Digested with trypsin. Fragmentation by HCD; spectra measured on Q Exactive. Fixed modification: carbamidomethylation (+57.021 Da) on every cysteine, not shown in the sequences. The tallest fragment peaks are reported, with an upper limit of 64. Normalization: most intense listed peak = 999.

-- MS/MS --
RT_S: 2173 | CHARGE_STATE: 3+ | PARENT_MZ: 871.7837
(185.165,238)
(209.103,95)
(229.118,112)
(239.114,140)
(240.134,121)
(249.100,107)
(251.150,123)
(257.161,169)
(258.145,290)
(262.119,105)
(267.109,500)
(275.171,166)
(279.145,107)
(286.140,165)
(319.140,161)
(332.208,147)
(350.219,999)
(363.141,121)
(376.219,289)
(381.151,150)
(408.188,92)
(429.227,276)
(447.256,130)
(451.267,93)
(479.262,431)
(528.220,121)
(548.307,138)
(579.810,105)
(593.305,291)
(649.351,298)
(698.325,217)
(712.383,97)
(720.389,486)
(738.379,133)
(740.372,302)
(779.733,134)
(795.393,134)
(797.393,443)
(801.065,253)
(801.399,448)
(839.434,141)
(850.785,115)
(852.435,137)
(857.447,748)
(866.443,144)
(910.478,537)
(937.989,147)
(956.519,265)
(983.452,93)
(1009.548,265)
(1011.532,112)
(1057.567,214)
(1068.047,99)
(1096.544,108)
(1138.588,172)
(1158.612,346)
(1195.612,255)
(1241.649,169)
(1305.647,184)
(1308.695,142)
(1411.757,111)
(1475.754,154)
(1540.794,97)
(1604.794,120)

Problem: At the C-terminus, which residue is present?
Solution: Lysine (K).

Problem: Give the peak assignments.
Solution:
y2 275.171
y3 376.219
y4 447.256
y5 548.307
y6 649.351
y7 720.389
y8 857.447
y8++ 429.227
y9 956.519
y10 1057.567
y11 1158.612
y11++ 579.810
y12 1305.647
y14 1475.754
y14++ 738.379
y15 1604.794
y16++ 852.435
y20++ 1068.047
y22+++ 801.065
b3 350.219
b4 479.262
b4++ 240.134
b5 593.305
b6 740.372
b7 797.393
b8 910.478
b9 1009.548
b10 1138.588
b11 1195.612
b12 1308.695
y2-H2O 257.161
y2-NH3 258.145
y8-H2O 839.434
y12-CH4SO 1241.649
y14-CH4SO 1411.757
y15-CH4SO 1540.794
b3-H2O 332.208
a2 185.165
a4 451.267
a6 712.383
int HA 209.103
int VE 229.118
int HE-CO 239.114
int HE-H2O 249.100
int IH 251.150
int NF 262.119
int HE 267.109
int VEG 286.140
int NFG 319.140
int HEN-H2O 363.141
int HEN 381.151
int HENF 528.220
y22+++ isotope 801.399

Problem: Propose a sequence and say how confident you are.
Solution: VIHENFGIVEGLM(+15.99)TTVHATTATQK - 99%